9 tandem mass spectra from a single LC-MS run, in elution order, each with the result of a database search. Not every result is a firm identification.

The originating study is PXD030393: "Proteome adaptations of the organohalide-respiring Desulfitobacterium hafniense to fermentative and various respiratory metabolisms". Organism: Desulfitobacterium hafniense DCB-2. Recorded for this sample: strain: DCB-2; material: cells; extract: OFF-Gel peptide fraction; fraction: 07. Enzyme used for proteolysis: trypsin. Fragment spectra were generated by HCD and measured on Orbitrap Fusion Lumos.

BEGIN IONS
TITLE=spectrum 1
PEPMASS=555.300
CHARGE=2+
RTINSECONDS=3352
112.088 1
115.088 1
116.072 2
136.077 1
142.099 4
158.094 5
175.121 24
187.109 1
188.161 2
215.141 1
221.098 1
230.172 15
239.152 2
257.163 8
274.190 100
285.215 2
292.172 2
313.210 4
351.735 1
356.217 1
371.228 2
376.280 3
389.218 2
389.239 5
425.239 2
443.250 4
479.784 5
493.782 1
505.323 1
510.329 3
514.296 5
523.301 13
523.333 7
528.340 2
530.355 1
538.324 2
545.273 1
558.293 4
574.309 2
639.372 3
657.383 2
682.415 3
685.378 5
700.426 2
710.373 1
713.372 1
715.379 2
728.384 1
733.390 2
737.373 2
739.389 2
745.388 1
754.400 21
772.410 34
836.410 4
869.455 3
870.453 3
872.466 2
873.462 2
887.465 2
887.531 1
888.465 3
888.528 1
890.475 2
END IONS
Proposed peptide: (+229.16)-M(+31.99)NITDVR
Match confidence: 90%
Modifications: a TMT 6/10/11-plex tag on the N-terminus and dioxidation on M1
Elemental formula: C42[13C]4H81N12[15N]O16S
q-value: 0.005
Peak identities: 112.088 is immonium R-NH3, 158.094 is y1-NH3, 175.121 is y1, 215.141 is IT internal, 230.172 is cleaved tag, 257.163 is y2-NH3, 274.190 is y2, 389.218 is y3, 836.410 is b5

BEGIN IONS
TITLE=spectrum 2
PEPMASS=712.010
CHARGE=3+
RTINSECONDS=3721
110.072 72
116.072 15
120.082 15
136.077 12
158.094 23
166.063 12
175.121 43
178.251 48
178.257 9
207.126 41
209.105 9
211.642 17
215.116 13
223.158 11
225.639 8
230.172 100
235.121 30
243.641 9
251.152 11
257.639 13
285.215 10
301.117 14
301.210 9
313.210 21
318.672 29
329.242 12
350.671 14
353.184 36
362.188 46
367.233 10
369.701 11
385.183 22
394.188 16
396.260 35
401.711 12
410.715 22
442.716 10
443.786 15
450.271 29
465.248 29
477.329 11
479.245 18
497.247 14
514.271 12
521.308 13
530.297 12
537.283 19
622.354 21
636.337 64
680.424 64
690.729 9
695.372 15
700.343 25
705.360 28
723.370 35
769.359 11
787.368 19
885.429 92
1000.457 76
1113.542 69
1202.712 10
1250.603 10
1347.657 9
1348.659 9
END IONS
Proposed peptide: (+229.16)-M(+15.99)HADSPHLDGQYASFGR
Match confidence: 85%
Next best: (+229.16)-MH(+15.99)ADSPHLDGQYASFGR [10%]
The doubt is over which residue is modified.
Modifications: a TMT 6/10/11-plex tag on the N-terminus and oxidation on M1
Elemental formula: C89[13C]4H137N26[15N]O29S
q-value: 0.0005
Peptide ends: one end was not made by the enzyme
Peak identities (first sequence): 110.072 is immonium H, 120.082 is immonium F, 136.077 is immonium Y, 158.094 is y1-NH3, 175.121 is y1, 207.126 is PH-CO internal, 209.105 is HA internal, 215.116 is y2-NH3, 223.158 is HL-CO internal, 230.172 is cleaved tag, 235.121 is PH internal, 251.152 is HL internal, 257.639 is b2^2, 301.117 is DGQ internal, 350.671 is b4^2, 362.188 is y3-NH3, 385.183 is b5-H2O^2, 394.188 is b5^2, 442.716 is b6^2, 450.271 is b2-CH4SO, 514.271 is b2, 521.308 is b3-CH4SO, 537.283 is y5, 636.337 is b4-CH4SO, 700.343 is y6, 723.370 is b5-CH4SO, 769.359 is b5-H2O, 787.368 is b5, 885.429 is y8, 1000.457 is y9, 1113.542 is y10, 1250.603 is y11, 1347.657 is y12, 1348.659 is y12 iso1

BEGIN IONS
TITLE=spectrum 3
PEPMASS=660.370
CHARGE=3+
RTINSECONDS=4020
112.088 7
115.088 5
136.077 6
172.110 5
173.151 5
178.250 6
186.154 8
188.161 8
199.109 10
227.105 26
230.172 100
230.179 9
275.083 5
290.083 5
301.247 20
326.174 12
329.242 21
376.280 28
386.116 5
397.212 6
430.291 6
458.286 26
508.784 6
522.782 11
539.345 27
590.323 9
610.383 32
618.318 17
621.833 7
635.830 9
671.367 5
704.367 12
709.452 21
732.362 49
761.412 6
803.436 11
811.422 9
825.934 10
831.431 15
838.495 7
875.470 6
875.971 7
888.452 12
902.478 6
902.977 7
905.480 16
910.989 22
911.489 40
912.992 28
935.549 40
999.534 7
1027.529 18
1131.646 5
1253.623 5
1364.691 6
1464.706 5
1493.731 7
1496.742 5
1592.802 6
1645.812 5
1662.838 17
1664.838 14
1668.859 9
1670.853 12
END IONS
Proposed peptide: (+229.16)-VEC(+57.02)NVGRPQ(+0.98)VAYK(+229.16)
Match confidence: 99%
Modifications: a TMT 6/10/11-plex tag on the N-terminus, carbamidomethylation on C3, deamidation on Q9 and a TMT 6/10/11-plex tag on K13
Elemental formula: C81[13C]8H145N21[15N]2O25S
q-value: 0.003
Peak identities: 112.088 is immonium R-NH3, 136.077 is immonium Y, 199.109 is PQ(+0.98)-CO internal, 227.105 is PQ(+0.98) internal, 230.172 is cleaved tag, 275.083 is C(+57.02)N internal, 290.083 is EC(+57.02) internal, 301.247 is a1, 326.174 is PQ(+0.98)V internal, 329.242 is b1, 376.280 is y1, 397.212 is PQ(+0.98)VA internal, 430.291 is a2, 458.286 is b2, 522.782 is b7^2, 539.345 is y2, 590.323 is a3, 610.383 is y3, 618.318 is b3, 635.830 is b9^2, 704.367 is a4, 709.452 is y4, 732.362 is b4, 761.412 is y11^2, 803.436 is a5, 825.934 is y12^2, 831.431 is b5, 838.495 is y5, 888.452 is b6, 935.549 is y6, 1027.529 is b7-NH3, 1131.646 is y8-NH3, 1253.623 is b9-NH3

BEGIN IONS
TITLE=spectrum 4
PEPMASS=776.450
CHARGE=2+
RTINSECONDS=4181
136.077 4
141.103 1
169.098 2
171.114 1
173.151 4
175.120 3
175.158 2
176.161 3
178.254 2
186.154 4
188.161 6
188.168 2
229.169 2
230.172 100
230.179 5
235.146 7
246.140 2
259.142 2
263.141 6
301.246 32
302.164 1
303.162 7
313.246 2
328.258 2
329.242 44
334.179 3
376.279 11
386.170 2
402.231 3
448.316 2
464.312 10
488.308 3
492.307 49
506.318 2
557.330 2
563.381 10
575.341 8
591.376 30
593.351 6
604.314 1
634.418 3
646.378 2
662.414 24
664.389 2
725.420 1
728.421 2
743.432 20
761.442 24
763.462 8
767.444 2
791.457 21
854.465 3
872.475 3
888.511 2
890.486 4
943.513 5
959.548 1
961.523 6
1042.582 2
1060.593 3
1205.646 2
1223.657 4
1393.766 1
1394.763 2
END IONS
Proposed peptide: none found

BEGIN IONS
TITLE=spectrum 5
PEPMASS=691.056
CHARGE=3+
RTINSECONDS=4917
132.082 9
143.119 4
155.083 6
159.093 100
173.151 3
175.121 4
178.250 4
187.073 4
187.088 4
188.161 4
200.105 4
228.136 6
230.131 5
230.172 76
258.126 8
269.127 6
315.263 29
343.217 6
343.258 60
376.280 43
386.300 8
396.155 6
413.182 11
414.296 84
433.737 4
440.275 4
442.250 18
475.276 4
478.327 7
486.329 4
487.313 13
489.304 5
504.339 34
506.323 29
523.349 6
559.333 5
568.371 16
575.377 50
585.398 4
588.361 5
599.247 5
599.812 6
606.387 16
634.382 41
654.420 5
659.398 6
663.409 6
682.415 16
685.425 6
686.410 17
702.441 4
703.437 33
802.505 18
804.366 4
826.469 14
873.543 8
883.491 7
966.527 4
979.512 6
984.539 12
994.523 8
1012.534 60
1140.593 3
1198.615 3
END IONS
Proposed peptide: unassigned

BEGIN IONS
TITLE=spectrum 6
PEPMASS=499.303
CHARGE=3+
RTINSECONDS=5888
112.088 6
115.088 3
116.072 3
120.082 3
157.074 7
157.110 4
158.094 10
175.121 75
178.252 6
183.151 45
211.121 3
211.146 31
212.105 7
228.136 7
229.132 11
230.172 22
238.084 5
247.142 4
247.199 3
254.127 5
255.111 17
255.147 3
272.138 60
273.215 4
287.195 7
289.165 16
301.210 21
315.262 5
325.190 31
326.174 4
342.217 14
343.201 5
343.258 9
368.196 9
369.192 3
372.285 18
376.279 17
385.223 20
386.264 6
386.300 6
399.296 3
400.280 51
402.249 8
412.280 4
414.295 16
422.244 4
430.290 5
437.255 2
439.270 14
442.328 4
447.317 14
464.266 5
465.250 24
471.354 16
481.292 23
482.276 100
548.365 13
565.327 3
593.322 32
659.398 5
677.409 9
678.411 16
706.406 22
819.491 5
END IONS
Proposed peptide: (+229.16)-ISM(+31.99)LLETAK(+229.16)
Match confidence: 90%
Modifications: a TMT 6/10/11-plex tag on the N-terminus, dioxidation on M3 and a TMT 6/10/11-plex tag on K9
Elemental formula: C60[13C]8H120N12[15N]2O20S
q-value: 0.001
Peak identities: 230.172 is cleaved tag, 315.262 is a1, 343.258 is b1, 376.279 is y1, 412.280 is b2-H2O, 430.290 is b2, 447.317 is y2, 548.365 is y3, 565.327 is a3, 593.322 is b3, 659.398 is y4-H2O, 677.409 is y4, 678.411 is a4, 706.406 is b4, 819.491 is b5

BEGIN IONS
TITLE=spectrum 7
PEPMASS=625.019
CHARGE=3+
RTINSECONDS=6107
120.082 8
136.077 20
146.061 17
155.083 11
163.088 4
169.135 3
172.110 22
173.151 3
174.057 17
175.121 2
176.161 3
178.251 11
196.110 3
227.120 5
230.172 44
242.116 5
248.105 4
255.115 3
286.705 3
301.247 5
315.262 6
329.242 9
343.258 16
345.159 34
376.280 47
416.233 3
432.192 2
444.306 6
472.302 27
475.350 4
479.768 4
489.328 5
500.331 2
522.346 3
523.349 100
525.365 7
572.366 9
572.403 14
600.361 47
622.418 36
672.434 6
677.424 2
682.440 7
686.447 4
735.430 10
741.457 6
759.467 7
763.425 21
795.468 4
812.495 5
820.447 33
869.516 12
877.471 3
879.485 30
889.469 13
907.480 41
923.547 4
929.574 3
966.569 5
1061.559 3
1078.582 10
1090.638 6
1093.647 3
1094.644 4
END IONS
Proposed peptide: (+229.16)-LEQYGSPGW(+3.99)VFK(+229.16)
Match confidence: 90%
Modifications: a TMT 6/10/11-plex tag on the N-terminus, oxidation to kynurenine on W9 and a TMT 6/10/11-plex tag on K12
Elemental formula: C83[13C]8H135N17[15N]2O23
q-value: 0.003
Peak identities: 120.082 is immonium F, 136.077 is immonium Y, 155.083 is PG internal, 230.172 is cleaved tag, 242.116 is GSP internal, 248.105 is GW(+3.99) internal, 315.262 is a1, 343.258 is b1, 345.159 is PGW(+3.99) internal, 376.280 is y1, 432.192 is SPGW(+3.99) internal, 444.306 is a2, 472.302 is b2, 523.349 is y2, 572.366 is a3, 600.361 is b3, 622.418 is y3, 735.430 is a4, 763.425 is b4, 795.468 is y4-NH3, 812.495 is y4, 820.447 is b5, 869.516 is y5, 879.485 is a6, 889.469 is b6-H2O, 907.480 is b6, 966.569 is y6, 1061.559 is b8

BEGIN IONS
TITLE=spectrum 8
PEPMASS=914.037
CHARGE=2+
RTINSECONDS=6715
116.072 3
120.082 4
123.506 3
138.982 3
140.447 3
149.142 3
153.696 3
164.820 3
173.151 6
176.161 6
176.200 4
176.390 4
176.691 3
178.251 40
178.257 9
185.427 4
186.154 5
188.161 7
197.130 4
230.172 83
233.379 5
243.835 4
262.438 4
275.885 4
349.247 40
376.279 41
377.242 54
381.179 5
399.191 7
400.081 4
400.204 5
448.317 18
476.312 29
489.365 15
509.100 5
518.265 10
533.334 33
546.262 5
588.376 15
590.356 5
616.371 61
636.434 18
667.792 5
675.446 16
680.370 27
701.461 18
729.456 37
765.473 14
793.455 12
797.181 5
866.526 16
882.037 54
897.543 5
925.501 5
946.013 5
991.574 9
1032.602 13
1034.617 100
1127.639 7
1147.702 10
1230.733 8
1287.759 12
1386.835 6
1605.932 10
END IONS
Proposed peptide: (+229.16)-FVGM(+15.99)IPATEFLK(+229.16)
Match confidence: 99%
Modifications: a TMT 6/10/11-plex tag on the N-terminus, oxidation on M4 and a TMT 6/10/11-plex tag on K12
Elemental formula: C81[13C]8H141N15[15N]2O21S
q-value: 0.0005
Peptide ends: one end was not made by the enzyme
Peak identities: 120.082 is immonium F, 230.172 is cleaved tag, 349.247 is a1, 376.279 is y1, 377.242 is b1, 399.191 is PATE internal, 448.317 is a2, 476.312 is b2, 489.365 is y2, 533.334 is b3, 546.262 is PATEF internal, 616.371 is b4-CH4SO, 636.434 is y3, 680.370 is b4, 729.456 is b5-CH4SO, 765.473 is y4, 793.455 is b5, 866.526 is y5, 882.037 is prec-CH4SO^2, 897.543 is b7-CH4SO, 1034.617 is y7, 1127.639 is b9-CH4SO, 1147.702 is y8, 1230.733 is y9-CH4SO, 1287.759 is y10-CH4SO, 1386.835 is y11-CH4SO

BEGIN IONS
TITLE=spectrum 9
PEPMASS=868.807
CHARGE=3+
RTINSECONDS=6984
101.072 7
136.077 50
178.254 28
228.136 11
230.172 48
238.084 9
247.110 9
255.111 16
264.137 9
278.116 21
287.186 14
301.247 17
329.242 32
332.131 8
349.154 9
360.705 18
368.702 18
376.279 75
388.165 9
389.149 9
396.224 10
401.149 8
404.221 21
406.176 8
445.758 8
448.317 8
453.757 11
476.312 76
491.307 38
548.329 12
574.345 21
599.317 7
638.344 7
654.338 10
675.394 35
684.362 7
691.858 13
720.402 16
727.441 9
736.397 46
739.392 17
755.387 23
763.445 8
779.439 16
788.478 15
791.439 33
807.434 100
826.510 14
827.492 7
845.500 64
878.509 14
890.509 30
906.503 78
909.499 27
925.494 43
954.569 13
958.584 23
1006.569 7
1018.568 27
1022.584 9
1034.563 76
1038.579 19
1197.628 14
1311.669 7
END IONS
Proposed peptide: (+229.16)-VFPM(+31.99)AVQYNASLIGLTM(+15.99)DK(+229.16)
Match confidence: 90%
Modifications: a TMT 6/10/11-plex tag on the N-terminus, dioxidation on M4, oxidation on M17 and a TMT 6/10/11-plex tag on K19
Elemental formula: C111[13C]8H192N24[15N]2O34S2
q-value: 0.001
Peak identities: 101.072 is immonium Q, 136.077 is immonium Y, 228.136 is VQ internal, 230.172 is cleaved tag, 278.116 is YN internal, 301.247 is a1, 329.242 is b1, 332.131 is PM(+31.99)A internal, 349.154 is YNA internal, 376.279 is y1, 406.176 is QYN internal, 448.317 is a2, 476.312 is b2, 491.307 is y2, 574.345 is y3-CH4SO, 638.344 is y3, 675.394 is y4-CH4SO, 736.397 is b4, 739.392 is y4, 779.439 is a5, 788.478 is y5-CH4SO, 807.434 is b5, 845.500 is y6-CH4SO, 878.509 is a6, 906.503 is b6, 909.499 is y6, 958.584 is y7-CH4SO, 1006.569 is a7, 1022.584 is y7, 1034.563 is b7, 1197.628 is b8, 1311.669 is b9